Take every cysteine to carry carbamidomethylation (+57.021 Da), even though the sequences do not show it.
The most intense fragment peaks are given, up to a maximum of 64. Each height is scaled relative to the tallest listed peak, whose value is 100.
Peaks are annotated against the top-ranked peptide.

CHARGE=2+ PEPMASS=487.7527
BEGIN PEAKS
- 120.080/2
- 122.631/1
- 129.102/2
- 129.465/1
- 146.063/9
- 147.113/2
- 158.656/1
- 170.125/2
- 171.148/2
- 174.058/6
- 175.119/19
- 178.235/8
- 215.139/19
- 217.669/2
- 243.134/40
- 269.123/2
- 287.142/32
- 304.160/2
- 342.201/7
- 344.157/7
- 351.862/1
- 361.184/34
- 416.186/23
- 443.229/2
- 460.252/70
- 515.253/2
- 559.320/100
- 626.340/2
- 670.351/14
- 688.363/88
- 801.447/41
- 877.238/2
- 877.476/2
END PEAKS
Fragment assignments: 175.119 y1 +R; 304.160 y2 +E; 361.184 y3 +G; 460.252 y4 +V; 559.320 y5 +V; 688.363 y6 +E; 801.447 y7 +L; 174.058 b1 +[+42.0106]-M; 287.142 b2 +L; 416.186 b3 +E; 515.253 b4 +V; 344.157 y3-NH3; 443.229 y4-NH3; 670.351 y6-H2O; 146.063 a1; 215.139 int LE-CO; 243.134 int LE; 342.201 int LEV
Suggested sequence: [+42.0106]-MLEVVGER (high, 99%)
PTMs: acetylation on the N-terminus | Formula: C41H71N11O14S | Share of listed intensity explained: 94% | Bonds covered: 7 of 7 | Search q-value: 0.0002

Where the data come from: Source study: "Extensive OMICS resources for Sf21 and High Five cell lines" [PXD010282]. Species listed for the study: Spodoptera frugiperda and Trichoplusia ni. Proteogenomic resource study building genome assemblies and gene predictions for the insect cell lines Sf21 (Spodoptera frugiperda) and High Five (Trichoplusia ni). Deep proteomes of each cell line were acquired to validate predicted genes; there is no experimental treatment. Sample details: strain: High Five; material: cells; extract: tryptic peptides, high pH reversed-phase prefractionated; method: MaxQuant Andromeda peak list, HCD FTMS. Proteolysis: trypsin. Fragment peaks have been charge-reduced to 1+ wherever their charge could be determined.